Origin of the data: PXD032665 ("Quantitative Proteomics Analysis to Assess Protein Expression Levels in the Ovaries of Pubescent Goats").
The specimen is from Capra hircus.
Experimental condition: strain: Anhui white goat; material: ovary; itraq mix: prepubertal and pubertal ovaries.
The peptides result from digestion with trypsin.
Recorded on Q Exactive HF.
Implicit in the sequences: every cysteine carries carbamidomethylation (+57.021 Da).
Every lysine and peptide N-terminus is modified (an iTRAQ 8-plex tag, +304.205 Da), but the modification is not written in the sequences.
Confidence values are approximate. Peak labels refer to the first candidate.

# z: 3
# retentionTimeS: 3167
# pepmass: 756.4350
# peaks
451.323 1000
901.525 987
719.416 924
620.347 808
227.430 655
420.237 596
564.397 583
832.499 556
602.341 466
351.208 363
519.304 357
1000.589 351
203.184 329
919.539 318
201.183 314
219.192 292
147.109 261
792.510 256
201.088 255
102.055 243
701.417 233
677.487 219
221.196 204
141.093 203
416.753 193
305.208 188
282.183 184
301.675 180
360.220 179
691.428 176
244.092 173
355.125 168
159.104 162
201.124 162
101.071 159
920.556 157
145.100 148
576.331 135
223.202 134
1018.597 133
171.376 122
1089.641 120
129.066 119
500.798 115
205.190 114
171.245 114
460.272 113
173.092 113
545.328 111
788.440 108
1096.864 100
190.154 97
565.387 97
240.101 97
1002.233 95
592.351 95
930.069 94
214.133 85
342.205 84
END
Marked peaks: 451.323 y1, 564.397 y2, 677.487 y3, 792.510 y4, 920.556 y5, 420.237 b1, 519.304 b2, 620.347 b3, 719.416 b4, 832.499 b5, 919.539 b6, 1018.597 b7, 1089.641 b8, 602.341 b3-18, 701.417 b4-18, 901.525 b6-18, 1000.589 b7-18, 592.351 a3, 691.428 a4, 201.124 int. VT, 244.092 int. QD, 101.071 imm. Q, 102.055 imm. E, 305.208 tag ion
Putative peptide: DVTVLSVAEEQDLLK (0.99)
Modifications: only the fixed ones
Precursor mass error: -2.2 ppm
Share of listed intensity explained: 60%
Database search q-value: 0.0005
Measured neutral mass: 2266.283 Da